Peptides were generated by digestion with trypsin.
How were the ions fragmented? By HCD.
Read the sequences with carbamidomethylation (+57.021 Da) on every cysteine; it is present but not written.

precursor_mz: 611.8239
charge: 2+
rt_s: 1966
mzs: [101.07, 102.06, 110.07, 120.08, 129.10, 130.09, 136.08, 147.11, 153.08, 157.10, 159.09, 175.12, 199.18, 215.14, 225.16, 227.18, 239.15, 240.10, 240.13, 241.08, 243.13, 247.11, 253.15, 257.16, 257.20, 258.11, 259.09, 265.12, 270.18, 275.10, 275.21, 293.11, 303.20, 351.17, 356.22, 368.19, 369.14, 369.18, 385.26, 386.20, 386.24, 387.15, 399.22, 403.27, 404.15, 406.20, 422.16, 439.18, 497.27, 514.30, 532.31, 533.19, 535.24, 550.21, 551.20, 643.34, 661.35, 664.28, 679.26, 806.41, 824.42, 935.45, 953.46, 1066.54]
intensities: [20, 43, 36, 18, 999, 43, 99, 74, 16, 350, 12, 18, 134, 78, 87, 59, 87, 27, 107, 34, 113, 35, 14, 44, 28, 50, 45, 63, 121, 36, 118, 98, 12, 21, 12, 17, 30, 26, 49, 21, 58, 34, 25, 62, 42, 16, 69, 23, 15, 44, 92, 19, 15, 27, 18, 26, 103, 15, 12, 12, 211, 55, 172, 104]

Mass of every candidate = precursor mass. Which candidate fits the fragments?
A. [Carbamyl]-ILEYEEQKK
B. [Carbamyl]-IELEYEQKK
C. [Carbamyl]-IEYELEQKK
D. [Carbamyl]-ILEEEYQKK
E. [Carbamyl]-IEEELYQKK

Option A, [Carbamyl]-ILEYEEQKK.

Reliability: 0.99
Explained peaks: immonium Q 101.07, immonium E 102.06, a1 129.10, y1-NH3 130.09, immonium Y 136.08, y1 147.11, b1 157.10, int LE-CO 215.14, int EQ-H2O 240.10, int EE-H2O 241.08, int LE 243.13, int QK 257.16, y2-H2O 257.20, int EQ 258.11, int EE 259.09, int EY-CO 265.12, b2 270.18, int EY-H2O 275.10, y2 275.21, int EY 293.11, int EQK-H2O 368.19, int EEQ-H2O 369.14, y3-H2O 385.26, int EQK 386.20, y3-NH3 386.24, int EEQ 387.15, b3 399.22, y3 403.27, int EYE-H2O 404.15, int LEY 406.20, int EYE 422.16, y4-H2O 514.30, y4 532.31, int LEYE 535.24, int YEEQ 550.21, int EYEE 551.20, y5-H2O 643.34, y5 661.35, y6-H2O 806.41, y6 824.42, y7-H2O 935.45, y7 953.46, y8 1066.54